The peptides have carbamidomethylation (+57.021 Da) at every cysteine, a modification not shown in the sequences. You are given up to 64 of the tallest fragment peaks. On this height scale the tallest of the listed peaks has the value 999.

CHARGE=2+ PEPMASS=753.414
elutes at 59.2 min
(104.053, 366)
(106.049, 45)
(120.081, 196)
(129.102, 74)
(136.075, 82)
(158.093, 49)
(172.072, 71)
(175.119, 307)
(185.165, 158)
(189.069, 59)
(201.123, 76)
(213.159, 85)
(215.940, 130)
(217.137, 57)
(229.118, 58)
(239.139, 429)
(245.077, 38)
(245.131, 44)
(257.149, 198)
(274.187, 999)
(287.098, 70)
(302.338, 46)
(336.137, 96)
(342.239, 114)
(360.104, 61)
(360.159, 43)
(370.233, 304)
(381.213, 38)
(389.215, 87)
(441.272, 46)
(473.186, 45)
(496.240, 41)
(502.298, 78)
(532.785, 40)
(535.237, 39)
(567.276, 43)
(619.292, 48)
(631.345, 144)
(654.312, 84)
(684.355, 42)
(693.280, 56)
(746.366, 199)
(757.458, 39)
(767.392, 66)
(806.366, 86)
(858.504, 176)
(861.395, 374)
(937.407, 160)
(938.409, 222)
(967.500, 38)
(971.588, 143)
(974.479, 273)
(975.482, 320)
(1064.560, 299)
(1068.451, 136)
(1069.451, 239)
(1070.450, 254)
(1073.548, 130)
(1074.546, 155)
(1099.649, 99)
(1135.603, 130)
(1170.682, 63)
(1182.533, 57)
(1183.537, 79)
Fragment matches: 175.12 -> y1, 757.46 -> y6, 858.50 -> y7, 971.59 -> y8, 1099.65 -> y9, 1170.68 -> y10, 189.07 -> b2, 336.14 -> b3, 535.24 -> b5, 158.09 -> y1-NH3, 104.05 -> imm. M, 120.08 -> imm. F
Leading candidate: MGFAQITNLLLER, 0.99
Mods: none
Formula: C67H112N18O19S
Cleavages seen: 7 of 12
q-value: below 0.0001
Likely also present: NGDYKDLMMIVLDDEIDVR, 3+, precursor 752.03. Ions: 172.07 -> b2, 274.19 -> y2, 287.10 -> b3, 389.22 -> y3, 502.30 -> y4, 631.35 -> y5, 693.28 -> b6, 746.37 -> y6, 806.37 -> b7, 861.40 -> y7, 937.41 -> b8, 974.48 -> y8, 1068.45 -> b9, 1073.55 -> y9

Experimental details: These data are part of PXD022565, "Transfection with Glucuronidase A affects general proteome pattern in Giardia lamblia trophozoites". The sample originates from Giardia duodenalis assemblage B. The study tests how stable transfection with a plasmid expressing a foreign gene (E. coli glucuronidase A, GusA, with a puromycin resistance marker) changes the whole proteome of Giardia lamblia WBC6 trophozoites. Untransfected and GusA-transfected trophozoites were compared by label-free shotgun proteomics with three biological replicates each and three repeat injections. Experimental condition: strain: WBC6; material: trophozoites; genotype: wild type (untransfected); medium: modified TYI-S-33. Peptides were generated by digestion with trypsin. The spectra come from Q Exactive HF, and fragmentation was by HCD.